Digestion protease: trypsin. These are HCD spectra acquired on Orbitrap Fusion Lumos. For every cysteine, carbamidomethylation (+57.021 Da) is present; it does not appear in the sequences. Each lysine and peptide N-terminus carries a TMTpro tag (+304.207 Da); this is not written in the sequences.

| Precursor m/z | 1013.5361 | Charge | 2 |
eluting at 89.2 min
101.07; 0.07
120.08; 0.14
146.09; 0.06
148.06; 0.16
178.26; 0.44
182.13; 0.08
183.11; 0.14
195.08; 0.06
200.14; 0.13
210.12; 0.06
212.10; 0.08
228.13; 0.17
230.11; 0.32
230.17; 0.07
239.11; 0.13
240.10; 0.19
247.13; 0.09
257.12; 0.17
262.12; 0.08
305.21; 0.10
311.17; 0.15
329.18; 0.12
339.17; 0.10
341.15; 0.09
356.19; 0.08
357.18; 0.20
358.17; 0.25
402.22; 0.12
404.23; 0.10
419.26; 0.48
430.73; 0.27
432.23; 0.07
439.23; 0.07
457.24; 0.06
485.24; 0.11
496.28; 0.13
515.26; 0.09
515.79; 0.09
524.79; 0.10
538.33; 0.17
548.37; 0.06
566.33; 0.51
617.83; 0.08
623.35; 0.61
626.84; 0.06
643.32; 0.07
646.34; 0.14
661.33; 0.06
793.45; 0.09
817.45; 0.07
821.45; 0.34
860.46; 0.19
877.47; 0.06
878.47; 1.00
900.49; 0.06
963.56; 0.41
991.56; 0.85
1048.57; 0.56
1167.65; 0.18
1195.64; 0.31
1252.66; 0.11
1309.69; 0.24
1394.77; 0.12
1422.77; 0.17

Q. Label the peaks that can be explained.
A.
m/z 148.06: y(1) +E
m/z 247.13: y(2) +V
m/z 419.26: b(1) +N
m/z 566.33: b(2) +F
m/z 623.35: b(3) +G
m/z 821.45: b(5) +PT
m/z 878.47: b(6) +G
m/z 991.56: b(7) +I
m/z 1048.57: b(8) +G
m/z 1195.64: b(9) +F
m/z 1252.66: b(10) +G
m/z 1309.69: b(11) +G
m/z 1422.77: b(12) +L
m/z 357.18: y(3)-H2O
m/z 485.24: y(4)-H2O
m/z 860.46: b(6)-H2O
m/z 538.33: a(2)
m/z 793.45: a(5)
m/z 963.56: a(7)
m/z 1167.65: a(9)
m/z 200.14: internal QV-CO
m/z 212.10: internal TQ-H2O
m/z 228.13: internal QV
m/z 230.11: internal TQ
m/z 257.12: internal QQ
m/z 262.12: internal GFG
m/z 329.18: internal TGIG
m/z 356.19: internal QQV
m/z 358.17: internal TQQ
m/z 457.24: internal TQQV
m/z 101.07: Imm-Q
m/z 120.08: Imm-F
m/z 305.21: whole tag

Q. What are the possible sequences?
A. NFGPTGIGFGGLTQQVE, 99%

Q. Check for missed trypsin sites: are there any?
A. Zero.

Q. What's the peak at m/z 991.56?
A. You are looking at b(7) at m/z 991.56, which corresponds to the first 7 residues (NFGPTGI), charge 1+.

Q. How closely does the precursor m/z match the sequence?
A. The calculated m/z equals 1013.5319; accordingly, the error equals +4.2 ppm.

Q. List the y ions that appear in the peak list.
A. y1 and y2.